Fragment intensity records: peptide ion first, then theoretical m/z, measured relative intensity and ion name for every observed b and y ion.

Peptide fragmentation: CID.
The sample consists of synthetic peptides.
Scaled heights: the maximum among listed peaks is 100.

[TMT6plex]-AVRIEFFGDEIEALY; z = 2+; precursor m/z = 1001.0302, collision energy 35
556.377	1	b3
632.848	22	b9(2+)
697.369	18	b10(2+)
753.911	10	b11(2+)
798.503	4	b5
818.433	40	b12(2+)
853.951	100	b13(2+)
909.420	1	y8
910.493	43	b14(2+)
945.572	2	b6
1092.640	2	b7
1264.689	5	b9
1393.731	3	b10
1506.815	3	b11
1635.858	2	b12
1706.895	2	b13

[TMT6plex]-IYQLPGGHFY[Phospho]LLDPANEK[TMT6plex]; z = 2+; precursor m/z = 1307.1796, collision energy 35
376.276	4	y1
505.318	4	y2
506.318	4	b2
619.361	5	y3
634.376	15	b3
690.398	1	y4
747.460	24	b4
787.451	100	y5
828.405	1	y11(2+)
844.513	2	b5
885.427	2	y13(2+)
901.534	2	b6
902.478	9	y6
913.958	2	b13(2+)
933.953	2	y14(2+)
958.556	3	b7
962.484	1	b14(2+)
990.495	1	y15(2+)
998.003	3	b15(2+)
1015.562	4	y7
1095.615	7	b8
1119.545	2	b17(2+)
1128.646	6	y8
1136.056	4	y17(2+)
1242.683	15	b9
1371.676	2	y9
1485.713	4	b10
1518.744	6	y10
1598.797	3	b11
1655.803	2	y11
1711.881	5	b12
1712.825	6	y12
1769.846	10	y13
1826.908	61	b13
1866.899	12	y14
1979.983	1	y15
1994.998	1	b15

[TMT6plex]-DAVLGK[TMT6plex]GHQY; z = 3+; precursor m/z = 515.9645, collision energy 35
310.140	13	y2
345.197	9	b1
416.234	17	b2
447.199	52	y3
459.753	13	y6(2+)
504.220	17	y4
521.837	17	b6(2+)
550.347	39	b7(2+)
601.348	9	y9(2+)
618.877	100	b8(2+)
628.387	13	b4
685.408	4	b5

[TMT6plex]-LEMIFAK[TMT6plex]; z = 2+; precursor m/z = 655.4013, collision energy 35
343.254	31	b1
376.276	37	y1
447.313	37	y2
472.297	82	b2
594.381	100	y3
603.337	75	b3
707.465	49	y4
716.421	64	b4
838.506	67	y5
863.490	33	b5
934.527	24	b6
967.548	56	y6

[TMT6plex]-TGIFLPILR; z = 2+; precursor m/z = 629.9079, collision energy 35
288.203	2	y2
331.218	11	b1
388.239	14	b2
464.803	1	y8(2+)
498.340	21	y4
501.323	26	b3
611.424	10	y5
648.392	59	b4
758.492	43	y6
761.476	100	b5
858.529	6	b6
871.576	11	y7
928.598	51	y8
971.613	42	b7
1084.697	28	b8

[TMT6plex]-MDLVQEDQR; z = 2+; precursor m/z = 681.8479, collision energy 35
303.178	63	y2
361.211	4	b1
418.204	4	y3
476.238	25	b2
547.247	1	y4
589.322	11	b3
675.306	1	y5
688.390	9	b4
774.374	4	y6
816.449	7	b5
887.458	18	y7
945.491	10	b6
1002.485	4	y8
1060.518	100	b7
1188.577	2	b8

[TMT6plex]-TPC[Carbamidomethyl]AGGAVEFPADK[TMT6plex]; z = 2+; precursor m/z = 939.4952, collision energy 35
331.218	23	b1
376.276	74	y1
491.303	9	y2
562.340	3	y3
588.301	7	b3
659.393	100	y4
716.360	7	b5
773.381	8	b6
774.390	29	y13(2+)
806.461	55	y5
844.418	28	b7
943.487	10	b8
1034.572	22	y7
1072.529	48	b9
1105.609	8	y8
1162.631	9	y9
1219.652	67	y10
1290.689	11	y11
1316.651	1	b11
1387.688	6	b12
1450.720	3	y12
1502.715	69	b13
1547.773	65	y13